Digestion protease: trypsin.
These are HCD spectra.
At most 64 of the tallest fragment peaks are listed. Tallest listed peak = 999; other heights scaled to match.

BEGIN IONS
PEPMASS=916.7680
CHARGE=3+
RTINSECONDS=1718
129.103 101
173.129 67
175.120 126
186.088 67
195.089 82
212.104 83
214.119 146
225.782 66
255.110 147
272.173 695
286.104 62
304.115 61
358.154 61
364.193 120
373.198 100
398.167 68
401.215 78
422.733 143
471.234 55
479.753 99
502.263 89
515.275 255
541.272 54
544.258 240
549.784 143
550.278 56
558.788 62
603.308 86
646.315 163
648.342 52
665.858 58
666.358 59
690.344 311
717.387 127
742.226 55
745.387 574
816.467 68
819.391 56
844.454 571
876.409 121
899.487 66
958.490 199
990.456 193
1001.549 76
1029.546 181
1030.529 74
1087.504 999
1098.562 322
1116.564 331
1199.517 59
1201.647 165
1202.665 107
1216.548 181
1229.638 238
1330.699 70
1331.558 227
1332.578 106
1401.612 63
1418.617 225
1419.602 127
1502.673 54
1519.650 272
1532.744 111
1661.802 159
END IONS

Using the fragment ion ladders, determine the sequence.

Precursor m/z 916.7680, charge 3+, neutral mass 2747.282 Da.

From the C-terminus, the y series, with water plus one proton (19.018) as its origin:
y1 175.120: +156.102 = R
y2 272.173: +97.053 = P
y3 401.215: +129.042 = E
y4 502.263: +101.048 = T
y5 603.308: +101.045 = T
y6 690.344: +87.036 = S
y7 819.391: +129.047 = E
y8 876.409: +57.018 = G
y9 990.456: +114.047 = N
y10 1087.504: +97.048 = P
y11 1216.548: +129.044 = E
y12 1331.558: +115.010 = D
y14 1519.650: +188.092 = a gap, perhaps S + T
MH+ - last y ion: 1228.64 = an unassigned stretch

b ladder (N-terminus first), start = proton (1.007):
b? 646.315: +645.308 = an unassigned stretch
b? 745.387: +99.072 = V
b? 844.454: +99.067 = V
b? 958.490: +114.036 = N
b? 1029.546: +71.056 = A
b? 1116.564: +87.018 = S
b? 1229.638: +113.074 = L/I
b? 1330.699: +101.061 = T
b? 1532.744: +202.045 = a gap, perhaps D + S
b? 1661.802: +129.058 = E

Between the cleavages of b 1330.699 and y 1331.558, by the precursor mass: 87.04 = S

Together the steps give <gap 645.308>VVNASLTSDEPNGESTTEPR, with each open stretch written as its mass. Leu and Ile weigh the same, so both are written L.

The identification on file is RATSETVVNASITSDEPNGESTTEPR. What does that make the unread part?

- RATSET: calculated 645.308, observed 645.308
Peptide mass: 2747.285 Da (calculated).

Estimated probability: 0.99
Fragment annotation: 1087.504 y10, 272.173 y2, 745.387 b7, 844.454 b8, 1116.564 b11, 1098.562 b11-H2O, 690.344 y6, 1519.650 y14, 515.275 b10++, 544.258 y10++, 1229.638 b12, 1331.558 y12, 1418.617 y13, 958.490 b9, 990.456 y9, 1216.548 y11, 1029.546 b10, 646.315 b6, 1661.802 b16, 214.119 int(VN), 422.733 b8++, 549.784 b11-H2O++, 717.387 a7, 175.120 y1, 876.409 y8, 364.193 b7-H2O++, 1532.744 b15, 373.198 b7++, 479.753 b9++, 502.263 y4, 603.308 y5, 212.104 int(PN), 401.215 y3, 1330.699 b13, 398.167 int(EPNG), 186.088 int(NA), 558.788 b11++, 286.104 int(TSD-H2O), 304.115 int(TSD), 1199.517 y11-NH3, 666.358 b13++ isotope, 665.858 b13++, 550.278 b11-NH3++, 819.391 y7, 471.234 b9-NH3++